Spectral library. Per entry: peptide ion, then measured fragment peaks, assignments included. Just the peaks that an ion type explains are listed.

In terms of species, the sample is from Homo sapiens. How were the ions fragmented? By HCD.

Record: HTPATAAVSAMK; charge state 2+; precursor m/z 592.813
    110.072(380) = H immonium
    129.103(96) = y_1-H2O
    130.087(72) = y_1-NH3
    147.113(109) = y_1
    169.098(21) = int PA
    211.120(154) = a_2
    221.104(19) = b_2-H2O
    239.115(800) = b_2
    270.145(35) = int TPA
    278.154(82) = y_2
    349.190(21) = y_3
    409.714(28) = b_9-H2O(2+)
    412.219(95) = int PATAA
    436.223(133) = y_4
    511.291(54) = int PATAAV
    583.805(682) = prec-H2O(2+)
    606.334(24) = y_6
    632.322(20) = b_7-H2O
    677.368(31) = y_7
    731.388(17) = b_8-H2O
    778.424(29) = y_8
    818.413(25) = b_9-H2O
    849.444(20) = y_9
    889.456(69) = b_10-H2O
    928.496(31) = y_10-H2O
    946.506(999) = y_10
    1020.499(26) = b_11-H2O
    1047.556(35) = y_11
Confidence: very high

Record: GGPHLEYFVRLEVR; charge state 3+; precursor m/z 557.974
    110.072(125) = H immonium
    112.088(24) = R-NH3 immonium
    120.081(72) = F immonium
    136.076(46) = Y immonium
    158.093(39) = y_1-NH3
    175.120(196) = y_1
    194.093(92) = b_3-H2O
    207.125(112) = int PH-CO
    212.104(40) = b_3
    215.140(32) = int LE-CO
    223.156(43) = int HL-CO
    235.120(208) = int PH
    243.135(39) = int LE
    251.151(61) = int HL
    257.162(27) = y_2-NH3
    274.188(561) = y_2
    321.168(215) = a_4
    349.163(163) = b_4
    403.233(29) = y_3
    434.252(119) = a_5
    459.782(24) = y_7(2+)
    462.248(105) = b_5
    487.607(408) = y_11(3+)
    516.315(86) = y_4
    519.958(313) = y_12(3+)
    538.965(115) = y_13(3+)
    541.313(253) = y_8(2+)
    551.971(32) = prec-H2O(3+)
    578.800(46) = b_10(2+)
    591.291(66) = b_6
    596.828(41) = y_9-H2O(2+)
    605.835(483) = y_9(2+)
    635.344(25) = b_11(2+)
    655.391(87) = y_5-NH3
    662.377(999) = y_10(2+)
    699.864(168) = b_12(2+)
    722.393(49) = y_11-NH3(2+)
    730.906(634) = y_11(2+)
    779.434(61) = y_12(2+)
    901.535(37) = y_7-NH3
    1064.590(37) = y_8-NH3
    1193.633(32) = y_9-NH3
Confidence: very high

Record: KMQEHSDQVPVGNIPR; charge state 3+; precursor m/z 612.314
    169.134(75) = int VP-CO
    197.129(37) = int VP
    255.145(21) = y_2-NH3
    272.173(32) = y_2
    371.170(14) = b_6(2+)
    376.725(290) = y_7(2+)
    419.681(12) = b_7-H2O(2+)
    420.175(15) = b_7-NH3(2+)
    428.687(70) = b_7(2+)
    481.279(21) = int PVGNI
    483.709(32) = b_8-H2O(2+)
    484.203(87) = b_8-NH3(2+)
    492.716(328) = b_8(2+)
    499.301(19) = y_4
    533.244(21) = b_9-H2O(2+)
    533.739(40) = b_9-NH3(2+)
    542.250(161) = b_9(2+)
    556.322(242) = y_5
    590.781(17) = b_10(2+)
    591.278(18) = b_10(2+) iso1
    654.307(32) = b_5
    655.392(121) = y_6
    735.418(22) = y_7-NH3
    752.444(999) = y_7
    838.353(17) = b_7-H2O
    839.335(12) = b_7-NH3
    851.513(31) = y_8
    853.920(12) = y_15(2+)
    854.417(18) = y_15(2+) iso1
    966.414(11) = b_8-H2O
    967.404(15) = b_8-NH3
    979.579(19) = y_9
    984.422(97) = b_8
    1055.499(25) = a_9
    1065.481(14) = b_9-H2O
    1066.461(23) = b_9-NH3
    1083.492(141) = b_9
    1094.600(11) = y_10
Confidence: very high

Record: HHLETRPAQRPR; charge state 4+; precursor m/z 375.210
    110.072(999) = H immonium
    138.066(32) = b_2(2+)
    157.109(39) = y_1-H2O
    175.119(62) = y_1
    223.157(135) = int HL-CO
    247.131(40) = a_2
    251.151(111) = int HL
    272.173(101) = y_2
    275.126(192) = b_2
    327.863(708) = y_8(3+)
    340.946(88) = y_11(4+)
    341.197(110) = y_11(4+) iso1
    354.204(30) = y_6-NH3(2+)
    362.182(47) = int HLE-H2O
    362.715(243) = y_6(2+)
    370.201(70) = b_3-H2O
    370.876(30) = y_9(3+)
    370.952(54) = prec-NH3(4+)
    380.194(31) = int HLE
    388.209(39) = b_3
    408.572(375) = y_10(3+)
    432.253(29) = y_7-NH3(2+)
    453.259(16) = int RPAQ
    454.258(663) = y_11(3+)
    482.777(191) = y_8-NH3(2+)
    491.291(110) = y_8(2+)
    517.252(74) = b_4
    546.806(38) = y_9-H2O(2+)
    547.299(166) = y_9-NH3(2+)
    555.812(183) = y_9(2+)
    603.343(44) = y_10-H2O(2+)
    603.844(153) = y_10-NH3(2+)
    612.353(173) = y_10(2+)
    707.395(39) = y_6-NH3
    724.425(31) = y_6
Confidence: very high

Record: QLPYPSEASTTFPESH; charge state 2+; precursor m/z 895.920
    101.072(97) = a_1
    110.072(362) = H immonium
    120.081(258) = F immonium
    136.076(332) = Y immonium
    156.077(473) = y_1
    185.093(95) = int PS
    214.155(879) = a_2
    224.139(276) = b_2-H2O
    225.100(73) = y_2-H2O
    225.123(62) = b_2-NH3
    233.128(999) = int PY-CO
    242.150(362) = b_2
    243.110(352) = y_2
    261.123(367) = int PY
    296.125(142) = int PSE-H2O
    314.136(88) = int PSE
    322.176(328) = b_3-NH3
    339.205(226) = b_3
    385.174(221) = int PSEA
    469.204(827) = y_4
    484.259(67) = b_4-H2O
    616.268(308) = y_5
    645.287(673) = y_12(2+)
    726.816(66) = y_13(2+)
    775.348(260) = y_14(2+)
    905.400(233) = y_8
    976.439(163) = y_9
    1105.486(80) = y_10
    1192.513(76) = y_11
    1289.565(588) = y_12
    1549.689(211) = y_14
Confidence: very high